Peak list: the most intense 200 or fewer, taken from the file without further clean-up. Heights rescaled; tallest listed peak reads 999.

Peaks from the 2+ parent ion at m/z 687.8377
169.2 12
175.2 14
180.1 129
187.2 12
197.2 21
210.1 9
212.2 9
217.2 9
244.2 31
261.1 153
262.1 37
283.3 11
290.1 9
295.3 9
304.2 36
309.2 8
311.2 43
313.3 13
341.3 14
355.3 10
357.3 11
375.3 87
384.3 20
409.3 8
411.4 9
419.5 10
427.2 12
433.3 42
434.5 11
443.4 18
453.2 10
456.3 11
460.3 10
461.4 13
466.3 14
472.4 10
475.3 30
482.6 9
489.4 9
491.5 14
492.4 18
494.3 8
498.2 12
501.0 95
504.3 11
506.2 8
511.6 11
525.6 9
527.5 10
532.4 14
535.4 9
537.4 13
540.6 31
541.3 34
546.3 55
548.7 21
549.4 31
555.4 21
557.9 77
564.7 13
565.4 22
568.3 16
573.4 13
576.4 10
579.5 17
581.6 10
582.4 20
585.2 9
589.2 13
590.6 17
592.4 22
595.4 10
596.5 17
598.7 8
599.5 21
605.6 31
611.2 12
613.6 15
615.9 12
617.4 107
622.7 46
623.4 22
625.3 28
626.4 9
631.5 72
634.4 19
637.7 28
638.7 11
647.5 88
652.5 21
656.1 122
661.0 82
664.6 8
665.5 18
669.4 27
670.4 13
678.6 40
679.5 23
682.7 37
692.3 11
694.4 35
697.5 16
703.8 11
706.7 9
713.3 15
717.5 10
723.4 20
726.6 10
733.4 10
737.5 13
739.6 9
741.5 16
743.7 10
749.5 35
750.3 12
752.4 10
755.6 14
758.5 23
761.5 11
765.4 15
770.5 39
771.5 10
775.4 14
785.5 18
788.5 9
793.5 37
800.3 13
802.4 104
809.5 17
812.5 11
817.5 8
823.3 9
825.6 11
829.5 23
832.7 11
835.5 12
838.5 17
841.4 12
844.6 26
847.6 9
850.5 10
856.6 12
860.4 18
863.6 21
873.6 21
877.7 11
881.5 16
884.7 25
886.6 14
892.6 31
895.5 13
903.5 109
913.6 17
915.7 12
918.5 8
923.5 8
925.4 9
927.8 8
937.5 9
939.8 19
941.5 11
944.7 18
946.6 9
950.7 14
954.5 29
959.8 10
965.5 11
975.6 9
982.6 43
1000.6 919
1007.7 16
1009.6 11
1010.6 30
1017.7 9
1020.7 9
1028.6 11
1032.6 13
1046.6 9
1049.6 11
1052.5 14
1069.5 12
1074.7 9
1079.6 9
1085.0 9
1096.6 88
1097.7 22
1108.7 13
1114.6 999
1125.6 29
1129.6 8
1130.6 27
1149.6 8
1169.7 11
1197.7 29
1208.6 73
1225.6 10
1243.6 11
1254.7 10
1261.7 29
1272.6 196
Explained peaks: 261.1 (b2), 304.2 (y2), 375.3 (b3), 433.3 (y3), 501.0 (y9^2+), 546.3 (y4), 555.4 (b5-H2O), 557.9 (y10^2+), 617.4 (y5), 669.4 (b6-H2O), 670.4 (b6-H2O M+1), 758.5 (b7), 802.4 (y7), 829.5 (b8), 903.5 (y8), 982.6 (y9-H2O), 1000.6 (y9), 1096.6 (y10-H2O), 1097.7 (y10-H2O M+1), 1114.6 (y10), 1261.7 (y11)
Proposed peptide: IM[+15.9949]NPTNAALEER - 99%
Chemical formula: C56H95N17O21S; Calculated monoisotopic mass: 1373.6609 Da; Error: -0.0 ppm; Bonds covered: 9 of 11; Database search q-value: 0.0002; Precursor neutral mass: 1373.661 Da; Residues whose order the peaks leave open: N6-A7, E11-R12

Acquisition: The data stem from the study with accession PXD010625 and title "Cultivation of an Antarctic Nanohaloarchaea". Experimental condition: run type: fraction series; organism: Candidatus Nanohaloarchaeum antarcticus with Halorubrum lacusprofundi (enrichment co-culture); material: cells (whole cell protein extract); extract: SDS-PAGE gel slice, in-gel trypsin digest; fraction: gel slice 52-95 kDa. The sample was digested using trypsin. The instrument in this experiment was Orbitrap Fusion Lumos. MS2 resolution: low (0.5 m/z tolerance).